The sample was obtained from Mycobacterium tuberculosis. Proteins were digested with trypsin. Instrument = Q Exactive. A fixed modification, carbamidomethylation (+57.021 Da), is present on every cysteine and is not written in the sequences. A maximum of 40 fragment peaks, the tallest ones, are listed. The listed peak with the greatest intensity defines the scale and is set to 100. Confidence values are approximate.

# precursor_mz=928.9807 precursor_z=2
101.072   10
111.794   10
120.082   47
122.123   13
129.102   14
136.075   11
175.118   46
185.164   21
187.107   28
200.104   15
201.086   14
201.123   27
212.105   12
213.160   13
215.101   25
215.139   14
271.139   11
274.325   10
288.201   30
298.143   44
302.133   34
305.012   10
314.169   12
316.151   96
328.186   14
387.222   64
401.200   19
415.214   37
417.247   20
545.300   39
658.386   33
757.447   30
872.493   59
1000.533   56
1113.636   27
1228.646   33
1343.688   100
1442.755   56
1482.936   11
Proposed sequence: LSDVVDDLQDVIQEIR
Match confidence: secure, 99%
Close rivals: none
Chemical formula: C79H133N21O30
Precursor mass error: -3.2 ppm
Matched intensity: 84%
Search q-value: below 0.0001
Species: Mycobacterium tuberculosis
Neutral mass: 1855.947 Da
Order taken from the database: L1-S2
Identified fragments:
101.07 imm(Q)
175.12 y(1)
185.16 internal VI-CO
187.11 internal DV-CO
201.12 b(2)
213.16 internal VI
215.10 internal DV
288.20 y(2)
298.14 b(3)-H2O
302.13 internal SDV
314.17 internal DVV
316.15 b(3)
328.19 internal DVI
387.22 a(4)
401.20 internal SDVV
415.21 b(4)
417.25 y(3)
545.30 y(4)
658.39 y(5)
757.45 y(6)
872.49 y(7)
1000.53 y(8)
1113.64 y(9)
1228.65 y(10)
1343.69 y(11)
1442.76 y(12)